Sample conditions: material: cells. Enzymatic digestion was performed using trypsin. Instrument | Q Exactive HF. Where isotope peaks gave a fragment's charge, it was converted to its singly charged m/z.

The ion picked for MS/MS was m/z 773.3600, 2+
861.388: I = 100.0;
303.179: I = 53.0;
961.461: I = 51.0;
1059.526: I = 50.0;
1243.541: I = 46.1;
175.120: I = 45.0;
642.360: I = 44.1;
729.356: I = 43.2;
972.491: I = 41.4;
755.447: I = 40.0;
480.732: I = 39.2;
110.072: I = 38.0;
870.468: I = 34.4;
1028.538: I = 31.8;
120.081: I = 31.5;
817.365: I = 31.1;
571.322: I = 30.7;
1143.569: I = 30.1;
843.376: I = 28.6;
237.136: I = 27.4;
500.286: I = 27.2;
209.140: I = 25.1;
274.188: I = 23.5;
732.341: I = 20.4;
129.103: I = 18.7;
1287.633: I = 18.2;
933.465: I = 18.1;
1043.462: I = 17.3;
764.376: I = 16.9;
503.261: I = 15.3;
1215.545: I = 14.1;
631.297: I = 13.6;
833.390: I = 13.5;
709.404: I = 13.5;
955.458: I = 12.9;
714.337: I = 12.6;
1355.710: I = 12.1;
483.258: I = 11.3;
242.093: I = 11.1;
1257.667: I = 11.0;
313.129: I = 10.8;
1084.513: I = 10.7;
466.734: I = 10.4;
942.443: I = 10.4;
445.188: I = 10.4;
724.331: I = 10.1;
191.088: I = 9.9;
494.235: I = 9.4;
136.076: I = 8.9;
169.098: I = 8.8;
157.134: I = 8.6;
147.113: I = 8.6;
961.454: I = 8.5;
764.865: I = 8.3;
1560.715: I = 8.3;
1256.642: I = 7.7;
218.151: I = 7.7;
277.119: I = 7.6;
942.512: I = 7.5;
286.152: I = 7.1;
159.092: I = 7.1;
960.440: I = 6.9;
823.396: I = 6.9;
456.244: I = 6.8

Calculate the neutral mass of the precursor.
Computed: 1544.705 Da. Method: (m/z − 1.00728) × 2.

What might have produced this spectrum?
[Gln->pyro-Glu]-QWFESRPEAEQR - very high, 99%

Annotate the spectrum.
303.179 = y2, 1243.541 = b10, 175.120 = y1, 729.356 = y6, 972.491 = y8, 120.081 = F immonium, 817.365 = b6, 1043.462 = b8, 503.261 = y4, 1215.545 = a10, 955.458 = y8-NH3, 1084.513 = y9-NH3, 445.188 = b3, 286.152 = y2-NH3, 159.092 = W immonium

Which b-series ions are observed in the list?
b3, b6, b8 and b10.

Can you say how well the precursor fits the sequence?
Error +3.0 ppm vs. calculated m/z 773.3577.